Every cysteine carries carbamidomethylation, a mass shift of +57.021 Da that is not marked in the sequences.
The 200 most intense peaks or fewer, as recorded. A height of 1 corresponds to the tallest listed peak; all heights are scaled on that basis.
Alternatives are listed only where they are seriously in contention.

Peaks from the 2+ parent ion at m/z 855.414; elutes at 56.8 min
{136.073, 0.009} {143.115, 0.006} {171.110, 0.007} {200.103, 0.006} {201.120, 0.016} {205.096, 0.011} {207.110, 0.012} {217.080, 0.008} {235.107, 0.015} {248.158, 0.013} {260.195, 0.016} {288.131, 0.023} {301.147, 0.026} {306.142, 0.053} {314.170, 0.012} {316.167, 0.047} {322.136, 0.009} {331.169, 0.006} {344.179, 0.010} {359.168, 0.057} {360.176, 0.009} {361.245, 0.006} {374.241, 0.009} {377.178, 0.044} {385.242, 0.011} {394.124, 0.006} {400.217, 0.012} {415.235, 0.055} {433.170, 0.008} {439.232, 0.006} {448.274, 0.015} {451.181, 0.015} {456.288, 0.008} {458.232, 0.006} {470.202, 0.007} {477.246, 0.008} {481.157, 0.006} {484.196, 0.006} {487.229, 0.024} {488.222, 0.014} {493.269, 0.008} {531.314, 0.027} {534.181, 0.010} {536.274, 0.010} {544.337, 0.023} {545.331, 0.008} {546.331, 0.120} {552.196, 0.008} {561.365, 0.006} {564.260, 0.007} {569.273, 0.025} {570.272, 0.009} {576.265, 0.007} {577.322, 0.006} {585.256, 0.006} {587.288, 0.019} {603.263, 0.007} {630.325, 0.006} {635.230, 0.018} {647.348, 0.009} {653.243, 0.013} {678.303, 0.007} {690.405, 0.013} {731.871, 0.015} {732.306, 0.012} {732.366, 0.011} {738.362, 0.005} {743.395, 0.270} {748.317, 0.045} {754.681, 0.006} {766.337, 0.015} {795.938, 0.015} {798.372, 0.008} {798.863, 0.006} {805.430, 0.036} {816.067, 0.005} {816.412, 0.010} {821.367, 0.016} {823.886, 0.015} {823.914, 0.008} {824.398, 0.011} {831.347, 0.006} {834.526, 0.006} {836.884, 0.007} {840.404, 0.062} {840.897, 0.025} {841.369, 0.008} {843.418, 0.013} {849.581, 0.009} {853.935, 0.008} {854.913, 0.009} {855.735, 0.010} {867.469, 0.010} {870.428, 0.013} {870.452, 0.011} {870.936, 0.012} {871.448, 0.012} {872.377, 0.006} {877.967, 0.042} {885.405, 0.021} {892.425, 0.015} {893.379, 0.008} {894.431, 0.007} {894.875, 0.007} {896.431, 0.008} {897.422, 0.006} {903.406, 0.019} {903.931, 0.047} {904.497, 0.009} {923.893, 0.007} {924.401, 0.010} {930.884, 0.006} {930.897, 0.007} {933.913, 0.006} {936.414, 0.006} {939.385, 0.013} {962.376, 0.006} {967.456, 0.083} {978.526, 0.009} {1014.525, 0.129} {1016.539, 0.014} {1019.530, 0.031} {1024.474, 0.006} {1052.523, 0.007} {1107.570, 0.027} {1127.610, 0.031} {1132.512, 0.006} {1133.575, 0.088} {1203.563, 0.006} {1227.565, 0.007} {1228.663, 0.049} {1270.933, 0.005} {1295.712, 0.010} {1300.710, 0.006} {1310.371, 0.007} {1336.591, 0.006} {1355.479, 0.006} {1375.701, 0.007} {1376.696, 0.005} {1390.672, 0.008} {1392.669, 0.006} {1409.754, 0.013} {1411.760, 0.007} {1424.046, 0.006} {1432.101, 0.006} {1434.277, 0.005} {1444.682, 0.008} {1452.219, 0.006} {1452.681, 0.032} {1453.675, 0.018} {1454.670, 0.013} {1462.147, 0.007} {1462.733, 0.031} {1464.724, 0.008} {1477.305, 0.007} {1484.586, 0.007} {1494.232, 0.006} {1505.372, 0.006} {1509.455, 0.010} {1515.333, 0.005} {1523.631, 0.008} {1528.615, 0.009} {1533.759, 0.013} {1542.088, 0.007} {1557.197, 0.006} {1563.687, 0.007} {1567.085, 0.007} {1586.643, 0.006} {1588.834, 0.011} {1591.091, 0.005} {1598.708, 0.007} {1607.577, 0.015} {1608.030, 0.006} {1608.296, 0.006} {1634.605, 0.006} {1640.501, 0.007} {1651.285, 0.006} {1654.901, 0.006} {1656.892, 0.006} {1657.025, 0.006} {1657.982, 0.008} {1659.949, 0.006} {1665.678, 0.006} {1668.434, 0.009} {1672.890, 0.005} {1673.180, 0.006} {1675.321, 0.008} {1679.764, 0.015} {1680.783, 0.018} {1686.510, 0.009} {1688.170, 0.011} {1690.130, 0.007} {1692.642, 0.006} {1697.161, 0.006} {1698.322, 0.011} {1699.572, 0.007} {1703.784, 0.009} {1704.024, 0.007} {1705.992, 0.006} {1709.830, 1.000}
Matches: unidentified
Precursor neutral mass: 1708.813 Da

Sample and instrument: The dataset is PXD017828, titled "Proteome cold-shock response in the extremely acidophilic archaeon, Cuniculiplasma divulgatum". The analysed material came from Cuniculiplasma divulgatum. Sample details: strain: S5 (JCM 30642T); material: cells; medium: modified DSMZ medium 88. Protease for the digest: trypsin.